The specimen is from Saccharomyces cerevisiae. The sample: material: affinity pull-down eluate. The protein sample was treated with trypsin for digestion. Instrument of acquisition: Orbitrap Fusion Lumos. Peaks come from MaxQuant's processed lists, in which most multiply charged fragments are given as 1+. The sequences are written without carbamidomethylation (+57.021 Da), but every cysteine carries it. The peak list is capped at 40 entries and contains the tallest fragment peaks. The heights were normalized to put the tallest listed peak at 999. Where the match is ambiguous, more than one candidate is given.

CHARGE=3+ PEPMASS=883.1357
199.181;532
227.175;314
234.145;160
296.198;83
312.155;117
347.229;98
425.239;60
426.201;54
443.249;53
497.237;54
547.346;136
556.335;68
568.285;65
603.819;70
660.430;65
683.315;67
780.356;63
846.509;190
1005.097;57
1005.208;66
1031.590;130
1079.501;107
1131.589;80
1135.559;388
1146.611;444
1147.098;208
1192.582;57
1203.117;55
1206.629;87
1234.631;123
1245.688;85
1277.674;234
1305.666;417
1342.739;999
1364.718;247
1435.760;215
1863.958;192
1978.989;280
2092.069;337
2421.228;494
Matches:
  LLESLLDSQNVAPVDNAWISLISK with a sodium ion in place of a proton (+21.982 Da); the site is not settled (0.90)
Species: Saccharomyces cerevisiae
Measured neutral mass: 2646.385 Da
Annotation:
234.145	y2
347.229	y3
547.346	y5
660.430	y6
846.509	y7
1031.590	y9
1146.611	y10
1245.688	y11
1342.739	y12
1978.989	y18
2092.069	y19
2421.228	y22
227.175	b2
443.249	b4
556.335	b5
1135.559	b10
1234.631	b11
1305.666	b12
425.239	b4-H2O
199.181	a2
1206.629	a11
1277.674	a12
312.155	internal PVD
426.201	internal PVDN
497.237	internal PVDNA
683.315	internal PVDNAW